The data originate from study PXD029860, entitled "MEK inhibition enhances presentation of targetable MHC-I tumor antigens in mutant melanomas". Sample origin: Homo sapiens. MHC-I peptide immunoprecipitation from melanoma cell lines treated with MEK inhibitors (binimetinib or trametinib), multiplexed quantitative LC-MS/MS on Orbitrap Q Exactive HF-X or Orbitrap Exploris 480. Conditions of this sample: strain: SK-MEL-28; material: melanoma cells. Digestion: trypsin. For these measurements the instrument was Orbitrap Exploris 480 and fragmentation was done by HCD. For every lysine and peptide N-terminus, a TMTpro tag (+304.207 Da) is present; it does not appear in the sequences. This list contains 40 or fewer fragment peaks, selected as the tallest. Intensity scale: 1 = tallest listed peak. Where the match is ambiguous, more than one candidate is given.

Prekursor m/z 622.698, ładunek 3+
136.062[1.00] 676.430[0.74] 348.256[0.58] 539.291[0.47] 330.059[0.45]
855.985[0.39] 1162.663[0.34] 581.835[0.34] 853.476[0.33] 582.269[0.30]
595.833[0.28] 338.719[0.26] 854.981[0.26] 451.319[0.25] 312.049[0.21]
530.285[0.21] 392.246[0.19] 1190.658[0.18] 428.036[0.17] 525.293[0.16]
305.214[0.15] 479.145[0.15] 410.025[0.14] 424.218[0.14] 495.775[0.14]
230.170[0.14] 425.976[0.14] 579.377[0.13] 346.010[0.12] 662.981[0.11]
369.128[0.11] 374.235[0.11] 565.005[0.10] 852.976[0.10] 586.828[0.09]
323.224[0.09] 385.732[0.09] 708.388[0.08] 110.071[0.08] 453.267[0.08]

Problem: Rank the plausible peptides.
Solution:
  RTAHYGSLPQK [99%]

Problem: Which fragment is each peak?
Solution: 110.071 imm H; 305.214 tag ion; 338.719 y3 2+; 385.732 b4 2+; 451.319 y1; 495.775 b6 2+; 530.285 b7-H2O 2+; 539.291 b7 2+; 579.377 y2; 586.828 b8-H2O 2+; 595.833 b8 2+; 676.430 y3; 708.388 b10 2+; 1162.663 a8; 1190.658 b8

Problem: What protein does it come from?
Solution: Myelin basic protein (MBP, P02686), residues 199 to 209.

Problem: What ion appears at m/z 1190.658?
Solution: m/z 1190.658 corresponds to b8, i.e. the first 8 residues (RTAHYGSL), charge 1+.